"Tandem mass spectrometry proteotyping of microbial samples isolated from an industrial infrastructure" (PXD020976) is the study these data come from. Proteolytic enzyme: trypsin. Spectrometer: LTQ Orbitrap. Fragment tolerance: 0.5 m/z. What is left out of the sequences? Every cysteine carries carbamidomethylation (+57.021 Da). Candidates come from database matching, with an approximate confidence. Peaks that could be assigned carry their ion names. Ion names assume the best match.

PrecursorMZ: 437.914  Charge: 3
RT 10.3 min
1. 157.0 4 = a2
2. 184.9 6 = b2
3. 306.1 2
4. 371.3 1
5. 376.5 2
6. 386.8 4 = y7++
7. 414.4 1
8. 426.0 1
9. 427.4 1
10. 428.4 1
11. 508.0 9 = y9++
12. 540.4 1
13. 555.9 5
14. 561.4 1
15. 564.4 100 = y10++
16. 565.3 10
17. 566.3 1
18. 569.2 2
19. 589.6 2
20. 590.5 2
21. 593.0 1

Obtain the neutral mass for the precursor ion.
Computed: 1310.720 Da. Method: (m/z − 1.00728) × 3.

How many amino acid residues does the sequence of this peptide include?
The peptide is 12 residues long.

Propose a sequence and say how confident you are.
ALIKNPNDKALD - 0.99

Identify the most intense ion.
The peak at m/z 564.4 is assigned to y10++, which represents the last 10 residues (IKNPNDKALD), charge 2+.

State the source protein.
Amino acid ABC transporter substrate-binding protein (C0Q88_04515, A0A2N4TW99, Ralstonia pickettii), residues 291 to 302 (not unique: other genes encoding it, 2).

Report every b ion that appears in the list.
b2.

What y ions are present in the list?
y7, y9 and y10.